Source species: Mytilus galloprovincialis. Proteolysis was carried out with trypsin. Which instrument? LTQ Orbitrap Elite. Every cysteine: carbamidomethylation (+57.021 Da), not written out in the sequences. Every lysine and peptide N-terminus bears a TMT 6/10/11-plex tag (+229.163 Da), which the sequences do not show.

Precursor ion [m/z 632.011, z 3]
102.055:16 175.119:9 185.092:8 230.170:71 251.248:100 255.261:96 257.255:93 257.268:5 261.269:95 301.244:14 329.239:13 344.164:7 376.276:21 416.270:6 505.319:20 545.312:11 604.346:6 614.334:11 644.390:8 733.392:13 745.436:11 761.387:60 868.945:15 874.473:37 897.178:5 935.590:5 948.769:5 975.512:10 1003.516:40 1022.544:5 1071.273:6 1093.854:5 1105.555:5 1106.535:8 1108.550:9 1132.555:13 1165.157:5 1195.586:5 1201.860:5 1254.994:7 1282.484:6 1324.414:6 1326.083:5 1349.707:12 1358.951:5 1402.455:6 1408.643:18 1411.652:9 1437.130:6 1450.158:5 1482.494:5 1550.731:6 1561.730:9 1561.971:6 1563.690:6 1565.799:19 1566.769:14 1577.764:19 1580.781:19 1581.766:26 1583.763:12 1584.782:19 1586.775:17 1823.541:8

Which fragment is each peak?
376.276 = y1, 505.319 = y2, 1349.707 = y9, 1565.799 = y11, 329.239 = b1, 416.270 = b2, 545.312 = b3, 761.387 = b5, 874.473 = b6, 1003.516 = b7, 1132.555 = b8, 644.390 = y3-NH3, 745.436 = y4-NH3, 614.334 = b4-H2O, 301.244 = a1, 733.392 = a5, 102.055 = imm(E), 230.170 = intact tag

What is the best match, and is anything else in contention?
VSESELEETREK 0.99

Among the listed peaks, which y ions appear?
y1, y2, y9 and y11.

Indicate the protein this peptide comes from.
Leucine zipper transcription factor-like protein 1 (MGAL_10B078269, A0A8B6EUH6), residues 200 to 211.